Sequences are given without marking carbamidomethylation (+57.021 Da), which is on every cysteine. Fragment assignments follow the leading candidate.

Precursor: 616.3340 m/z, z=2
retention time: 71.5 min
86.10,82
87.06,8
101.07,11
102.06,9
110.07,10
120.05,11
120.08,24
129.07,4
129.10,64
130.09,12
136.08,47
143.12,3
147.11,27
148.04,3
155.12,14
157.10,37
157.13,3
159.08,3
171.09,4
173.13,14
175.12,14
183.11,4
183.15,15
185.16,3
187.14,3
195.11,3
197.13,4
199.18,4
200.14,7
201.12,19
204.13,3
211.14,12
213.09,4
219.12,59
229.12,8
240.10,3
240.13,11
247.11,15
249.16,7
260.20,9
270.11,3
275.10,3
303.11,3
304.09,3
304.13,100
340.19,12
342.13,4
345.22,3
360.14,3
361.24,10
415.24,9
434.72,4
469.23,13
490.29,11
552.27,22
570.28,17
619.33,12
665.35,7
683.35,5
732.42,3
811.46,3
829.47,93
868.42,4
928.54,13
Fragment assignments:
mz,ion
147.11,y1
260.20,y2
361.24,y3
490.29,y4
619.33,y5
732.42,y6
829.47,y7
415.24,y7^2+
928.54,y8
157.10,b2
304.13,b3
130.09,y1-NH3
811.46,y7-H2O
240.13,b3-CH4SO
129.10,a2
183.15,int(PI-CO)
197.13,int(VP)
211.14,int(PI)
219.12,int(VM(+15.99)-CO)
247.11,int(VM(+15.99))
340.19,int(PIE)
342.13,int(EET-H2O)
360.14,int(EET)
469.23,int(PIEE)
570.28,int(PIEET)
683.35,int(PIEETI)
86.10,immonium L/I
102.06,immonium E
Rank 1: GVM(+15.99)VPIEETIK - 99%
Modifications: oxidation on M3
Calculated mass: 1230.6530 Da
Precursor mass error: +0.4 ppm
Intensity explained: 69%
Cleavages seen: 9 of 10
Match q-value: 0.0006
Measured neutral mass: 1230.653 Da

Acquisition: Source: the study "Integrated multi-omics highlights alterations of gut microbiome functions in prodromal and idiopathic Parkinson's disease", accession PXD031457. Fecal proteins reduced (DTT), alkylated (iodoacetamide), SP3 bead clean-up, trypsin digestion, two peptide elution fractions; nanoLC on Acclaim PepMap C18 coupled via TriVersa NanoMate to Q Exactive HF, full MS 350-1550 m/z at 120,000 resolution, label-free. Conditions of this sample: organism: human gut metagenome; material: feces. The proteins had been digested by trypsin. Spectrometer: Q Exactive HF.